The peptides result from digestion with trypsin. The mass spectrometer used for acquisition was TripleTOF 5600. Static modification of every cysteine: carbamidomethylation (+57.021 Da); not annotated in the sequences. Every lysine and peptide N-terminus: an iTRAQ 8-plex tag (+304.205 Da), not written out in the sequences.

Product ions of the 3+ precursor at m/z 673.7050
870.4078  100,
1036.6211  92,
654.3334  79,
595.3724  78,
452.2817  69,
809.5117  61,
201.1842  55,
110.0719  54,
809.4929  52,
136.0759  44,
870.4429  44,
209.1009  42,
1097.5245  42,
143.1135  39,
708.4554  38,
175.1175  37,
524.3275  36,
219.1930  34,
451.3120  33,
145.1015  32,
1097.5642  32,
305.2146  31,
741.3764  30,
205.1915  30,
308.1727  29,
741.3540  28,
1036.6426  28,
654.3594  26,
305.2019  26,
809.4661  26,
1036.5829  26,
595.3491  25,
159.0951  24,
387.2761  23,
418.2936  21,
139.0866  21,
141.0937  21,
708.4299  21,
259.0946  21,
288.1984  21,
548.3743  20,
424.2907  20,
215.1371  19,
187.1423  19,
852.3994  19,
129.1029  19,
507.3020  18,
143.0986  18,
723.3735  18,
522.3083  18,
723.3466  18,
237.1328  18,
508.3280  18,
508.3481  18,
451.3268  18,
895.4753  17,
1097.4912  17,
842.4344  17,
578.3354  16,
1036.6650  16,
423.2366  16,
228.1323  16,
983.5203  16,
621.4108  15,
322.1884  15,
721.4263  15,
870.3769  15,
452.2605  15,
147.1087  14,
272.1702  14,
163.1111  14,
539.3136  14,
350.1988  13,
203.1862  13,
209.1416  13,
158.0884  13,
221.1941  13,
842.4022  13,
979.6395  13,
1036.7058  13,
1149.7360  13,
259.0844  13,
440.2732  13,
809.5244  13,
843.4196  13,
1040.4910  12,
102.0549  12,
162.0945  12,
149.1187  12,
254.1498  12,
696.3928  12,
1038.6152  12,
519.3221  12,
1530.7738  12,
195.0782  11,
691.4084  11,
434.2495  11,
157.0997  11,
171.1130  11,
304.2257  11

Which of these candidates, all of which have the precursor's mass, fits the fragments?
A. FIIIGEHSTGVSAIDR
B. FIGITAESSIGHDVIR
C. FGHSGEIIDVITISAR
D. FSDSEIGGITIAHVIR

Choice D (FSDSEIGGITIAHVIR).

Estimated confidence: high
Fragment matches:
mz,ion
175.1175,y1
288.1984,y2
387.2761,y3
524.3275,y4
595.3724,y5
708.4554,y6
809.4929,y7
1036.6211,y10
452.2817,b1
539.3136,b2
654.3334,b3
741.3764,b4
870.4078,b5
1097.5245,b8
507.3020,y4-NH3
254.1498,y4-NH3++
578.3354,y5-NH3
691.4084,y6-NH3
723.3735,b4-H2O
852.3994,b5-H2O
424.2907,a1
228.1323,int IGG
308.1727,int AHV
322.1884,int IAH
102.0549,immonium E
110.0719,immonium H